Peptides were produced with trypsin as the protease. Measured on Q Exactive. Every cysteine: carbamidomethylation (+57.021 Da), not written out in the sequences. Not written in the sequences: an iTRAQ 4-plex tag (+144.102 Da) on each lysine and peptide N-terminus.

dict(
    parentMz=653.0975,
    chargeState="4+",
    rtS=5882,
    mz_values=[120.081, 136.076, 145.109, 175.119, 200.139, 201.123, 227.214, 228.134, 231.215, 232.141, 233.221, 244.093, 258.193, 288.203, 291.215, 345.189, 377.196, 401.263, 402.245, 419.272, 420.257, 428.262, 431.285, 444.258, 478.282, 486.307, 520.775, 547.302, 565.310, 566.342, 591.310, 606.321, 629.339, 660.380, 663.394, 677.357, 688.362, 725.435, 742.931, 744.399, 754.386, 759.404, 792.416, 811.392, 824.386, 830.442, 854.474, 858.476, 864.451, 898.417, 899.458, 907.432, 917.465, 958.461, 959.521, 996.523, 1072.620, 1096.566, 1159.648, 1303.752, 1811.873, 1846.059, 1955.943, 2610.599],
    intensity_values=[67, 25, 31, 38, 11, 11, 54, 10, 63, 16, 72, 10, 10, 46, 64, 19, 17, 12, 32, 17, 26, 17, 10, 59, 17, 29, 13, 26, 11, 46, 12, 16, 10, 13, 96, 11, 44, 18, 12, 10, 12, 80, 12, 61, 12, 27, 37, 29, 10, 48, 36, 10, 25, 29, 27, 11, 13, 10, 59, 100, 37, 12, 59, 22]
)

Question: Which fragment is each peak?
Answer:
ion	m/z
y(1)	291.215
y(2)	419.272
y(3)	566.342
y(4)	663.394
y(7)	996.523
b(1)	258.193
b(3)	486.307
b(5)	688.362
b(6)	759.404
b(7)	830.442
b(8)	917.465
y(2)-18	401.263
y(2)-17	402.245
b(8)-18	899.458
imm(F)	120.081
intact tag	145.109

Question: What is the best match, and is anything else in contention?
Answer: ILN[Deamidated]SDAASLNIDQLGFEPFQK (95%)

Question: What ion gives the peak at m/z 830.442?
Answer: m/z 830.442 is assigned as b(7), that is, the first 7 residues (ILNSDAA), charge 1+.

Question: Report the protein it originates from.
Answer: Type IV pilus assembly protein PilF (pilF, P37094), residues 277 to 297; the same sequence is also encoded elsewhere (other genes: 3).

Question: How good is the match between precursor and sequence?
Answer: A theoretical m/z of 653.0980 puts the error at -0.7 ppm.

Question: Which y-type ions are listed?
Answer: y1, y2, y3, y4 and y7.